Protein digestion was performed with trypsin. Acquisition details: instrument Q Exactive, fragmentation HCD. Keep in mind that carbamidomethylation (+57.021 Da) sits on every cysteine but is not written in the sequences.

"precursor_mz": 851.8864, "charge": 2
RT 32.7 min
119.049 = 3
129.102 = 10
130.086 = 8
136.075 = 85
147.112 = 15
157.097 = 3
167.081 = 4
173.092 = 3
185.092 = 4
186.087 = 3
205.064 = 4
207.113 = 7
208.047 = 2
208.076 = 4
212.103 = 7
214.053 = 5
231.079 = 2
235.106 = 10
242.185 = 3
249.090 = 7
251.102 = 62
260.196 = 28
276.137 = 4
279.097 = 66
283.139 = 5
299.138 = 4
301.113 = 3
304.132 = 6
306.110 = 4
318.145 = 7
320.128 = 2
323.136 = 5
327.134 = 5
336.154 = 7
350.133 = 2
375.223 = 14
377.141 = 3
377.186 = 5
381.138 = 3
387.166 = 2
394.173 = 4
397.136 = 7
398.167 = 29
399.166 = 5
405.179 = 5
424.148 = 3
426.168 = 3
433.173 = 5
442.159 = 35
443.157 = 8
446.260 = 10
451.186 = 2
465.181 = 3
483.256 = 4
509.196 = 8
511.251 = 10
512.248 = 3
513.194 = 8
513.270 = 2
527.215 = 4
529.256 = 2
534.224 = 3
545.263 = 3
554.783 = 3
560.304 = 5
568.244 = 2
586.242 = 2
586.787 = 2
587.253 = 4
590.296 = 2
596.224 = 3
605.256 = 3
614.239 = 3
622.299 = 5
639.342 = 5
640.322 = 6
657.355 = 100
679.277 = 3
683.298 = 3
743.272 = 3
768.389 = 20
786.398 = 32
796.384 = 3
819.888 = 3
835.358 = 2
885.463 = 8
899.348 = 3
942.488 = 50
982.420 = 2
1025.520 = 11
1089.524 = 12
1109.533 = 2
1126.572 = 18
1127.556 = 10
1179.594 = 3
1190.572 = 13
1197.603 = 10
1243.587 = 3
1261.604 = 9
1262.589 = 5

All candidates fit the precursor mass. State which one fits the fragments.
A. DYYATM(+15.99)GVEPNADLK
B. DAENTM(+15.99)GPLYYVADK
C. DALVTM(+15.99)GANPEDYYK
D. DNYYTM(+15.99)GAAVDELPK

Answer: A, DYYATM(+15.99)GVEPNADLK.

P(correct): 99%
Annotation:
147.112,y(1) +K
260.196,y(2) +L
375.223,y(3) +D
446.260,y(4) +A
560.304,y(5) +N
657.355,y(6) +P
786.398,y(7) +E
885.463,y(8) +V
942.488,y(9) +G
1089.524,y(10) +M(+15.99)
545.263,y(10)^2
1190.572,y(11) +T
1261.604,y(12) +A
279.097,b(2) +DY
442.159,b(3) +Y
513.194,b(4) +A
614.239,b(5) +T
129.102,y(1)-H2O
130.086,y(1)-NH3
242.185,y(2)-H2O
639.342,y(6)-H2O
640.322,y(6)-NH3
768.389,y(7)-H2O
1025.520,y(10)-CH4SO
1126.572,y(11)-CH4SO
586.787,y(11)-H2O^2
1197.603,y(12)-CH4SO
1243.587,y(12)-H2O
622.299,y(12)-H2O^2
424.148,b(3)-H2O
743.272,b(6)-H2O
982.420,b(9)-CH4SO
251.102,a(2)
819.888,precursor-CH4SO^2
157.097,internal GV
173.092,internal AT
186.087,internal NA
205.064,internal M(+15.99)G
207.113,internal YA-CO
212.103,internal PN
231.079,internal TM(+15.99)-H2O
235.106,internal YA
249.090,internal TM(+15.99)
283.139,internal PNA
299.138,internal YY-CO
301.113,internal NAD
304.132,internal M(+15.99)GV
306.110,internal TM(+15.99)G
318.145,internal YAT-H2O
320.128,internal ATM(+15.99)
327.134,internal YY
336.154,internal YAT
398.167,internal YYA
405.179,internal TM(+15.99)GV
433.173,internal M(+15.99)GVE
511.251,internal PNADL
136.075,imm(Y)